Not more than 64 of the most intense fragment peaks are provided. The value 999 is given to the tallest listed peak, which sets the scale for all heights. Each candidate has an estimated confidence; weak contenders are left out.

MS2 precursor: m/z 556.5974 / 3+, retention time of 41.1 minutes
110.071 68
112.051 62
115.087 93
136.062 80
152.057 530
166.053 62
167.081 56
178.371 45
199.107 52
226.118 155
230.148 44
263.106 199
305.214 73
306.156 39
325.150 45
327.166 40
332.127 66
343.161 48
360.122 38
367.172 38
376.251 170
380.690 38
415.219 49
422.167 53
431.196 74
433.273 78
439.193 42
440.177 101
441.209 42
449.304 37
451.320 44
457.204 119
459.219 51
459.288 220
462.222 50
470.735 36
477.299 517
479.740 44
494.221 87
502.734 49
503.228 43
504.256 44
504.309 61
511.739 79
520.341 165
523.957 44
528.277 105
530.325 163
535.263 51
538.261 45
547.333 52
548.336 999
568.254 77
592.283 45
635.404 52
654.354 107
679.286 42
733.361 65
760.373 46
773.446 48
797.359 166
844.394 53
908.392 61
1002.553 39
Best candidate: [TMTpro]-ATAPQTQHVS[Phospho]PM[Oxidation]
Probability correct: 75%
Runners-up: [TMTpro]-ATAPQTQHVS[Phospho]P[Oxidation]M, probability 20%
Same sequence; the site is what is uncertain.
Species: Mus musculus
Marked peaks for the first candidate:
110.071 68 Imm-H
112.051 62 ?
115.087 93 ?
136.062 80 ?
152.057 530 ?
166.053 62 y1
167.081 56 ?
178.371 45 ?
199.107 52 y2-CH4SO
226.118 155 PQ internal
230.148 44 ?
263.106 199 y2
305.214 73 intact tag
306.156 39 ?
325.150 45 ?
327.166 40 PQT internal
332.127 66 y3-H3PO4
343.161 48 ?
360.122 38 ?
367.172 38 TQH internal
376.251 170 b1
380.690 38 ?
415.219 49 ?
422.167 53 ?
431.196 74 y4-H3PO4
433.273 78 ?
439.193 42 ?
440.177 101 ?
441.209 42 ?
449.304 37 a2
451.320 44 ?
457.204 119 ?
459.219 51 ?
459.288 220 b2-H2O
462.222 50 ?
470.735 36 ?
477.299 517 b2
479.740 44 ?
494.221 87 ?
502.734 49 ?
503.228 43 ?
504.256 44 ?
504.309 61 ?
511.739 79 y9-H3PO4 2+
520.341 165 a3
523.957 44 ?
528.277 105 ?
530.325 163 b3-H2O
535.263 51 p-CH4SO 3+
538.261 45 ?
547.333 52 ?
548.336 999 b3
568.254 77 y5-H3PO4
592.283 45 PQTQH internal
635.404 52 ?
654.354 107 b10-H3PO4 2+
679.286 42 ?
733.361 65 ?
760.373 46 ?
773.446 48 b5
797.359 166 y7-H3PO4
844.394 53 ?
908.392 61 ?
1002.553 39 b7

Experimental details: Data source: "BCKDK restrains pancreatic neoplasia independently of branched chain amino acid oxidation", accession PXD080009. The sample is from Mus musculus. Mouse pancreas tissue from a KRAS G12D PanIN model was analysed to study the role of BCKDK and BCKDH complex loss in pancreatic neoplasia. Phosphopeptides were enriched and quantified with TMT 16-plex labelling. The sample: material: pancreas tissue; extract: phosphopeptide enrichment (Fe-NTA). Enzymatic digestion was performed using trypsin. Mass spectrometer Orbitrap Fusion Lumos, fragmentation HCD.